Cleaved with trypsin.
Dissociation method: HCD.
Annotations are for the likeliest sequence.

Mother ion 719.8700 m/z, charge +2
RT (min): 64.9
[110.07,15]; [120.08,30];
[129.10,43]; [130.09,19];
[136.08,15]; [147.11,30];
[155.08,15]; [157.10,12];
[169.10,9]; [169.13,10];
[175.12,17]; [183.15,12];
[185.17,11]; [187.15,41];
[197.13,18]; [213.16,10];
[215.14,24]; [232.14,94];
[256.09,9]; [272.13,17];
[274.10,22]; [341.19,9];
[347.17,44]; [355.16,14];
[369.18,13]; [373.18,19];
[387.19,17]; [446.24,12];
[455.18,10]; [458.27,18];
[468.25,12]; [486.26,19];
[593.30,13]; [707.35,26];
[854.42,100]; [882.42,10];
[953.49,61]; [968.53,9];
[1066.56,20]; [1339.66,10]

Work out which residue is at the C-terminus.
Arginine, written R.

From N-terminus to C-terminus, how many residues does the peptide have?
Number of residues: 13.

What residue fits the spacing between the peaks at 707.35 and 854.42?
The two peaks differ by 147.07; this matches phenylalanine (F), residue mass 147.07.

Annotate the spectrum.
175.12 -> y1; 232.14 -> y2; 347.17 -> y3; 446.24 -> y4; 593.30 -> y5; 707.35 -> y6; 854.42 -> y7; 953.49 -> y8; 1066.56 -> y9; 1339.66 -> y12; 157.10 -> b2; 272.13 -> b3; 373.18 -> b4; 486.26 -> b5; 355.16 -> b4-H2O; 468.25 -> b5-H2O; 129.10 -> a2; 185.17 -> internal-LV-CO; 187.15 -> internal-TL-CO; 197.13 -> internal-TL-H2O; 213.16 -> internal-LV; 215.14 -> internal-TL; 256.09 -> internal-GDT-H2O; 274.10 -> internal-GDT; 387.19 -> internal-GDTL; 120.08 -> imm. F

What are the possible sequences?
VGDTLVFNFVN[Deamidated]GR [0.99]

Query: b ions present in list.
b2, b3, b4 and b5.